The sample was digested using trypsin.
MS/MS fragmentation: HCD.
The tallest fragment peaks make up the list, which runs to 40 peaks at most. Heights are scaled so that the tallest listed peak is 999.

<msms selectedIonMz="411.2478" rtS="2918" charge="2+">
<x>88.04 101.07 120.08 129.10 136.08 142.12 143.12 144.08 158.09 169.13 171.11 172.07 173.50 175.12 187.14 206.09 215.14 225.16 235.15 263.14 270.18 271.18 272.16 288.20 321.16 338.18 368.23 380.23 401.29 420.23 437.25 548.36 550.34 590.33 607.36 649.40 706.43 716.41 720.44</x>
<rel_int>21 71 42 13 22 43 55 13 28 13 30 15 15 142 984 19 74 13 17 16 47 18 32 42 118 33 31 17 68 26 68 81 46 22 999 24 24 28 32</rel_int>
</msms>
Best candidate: TIGLVYR
Chance of being right: 99%
PTMs: none; Molecular formula: C38H64N10O10; Theoretical neutral mass: 820.4807 Da; Explained intensity: 82%; Cleavages seen: 6 of 6; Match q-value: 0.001; Observed mass: 820.481 Da; Residues the ladder does not order: none
Peak identities:
136.08  Y immonium
143.12  internal IG-CO
158.09  y_1-NH3
171.11  internal IG
175.12  y_1
187.14  a_2
215.14  b_2
235.15  internal VY-CO
263.14  internal VY
270.18  internal GLV
272.16  b_3
321.16  y_2-NH3
338.18  y_2
420.23  y_3-NH3
437.25  y_3
550.34  y_4
590.33  y_5-NH3
607.36  y_5
720.44  y_6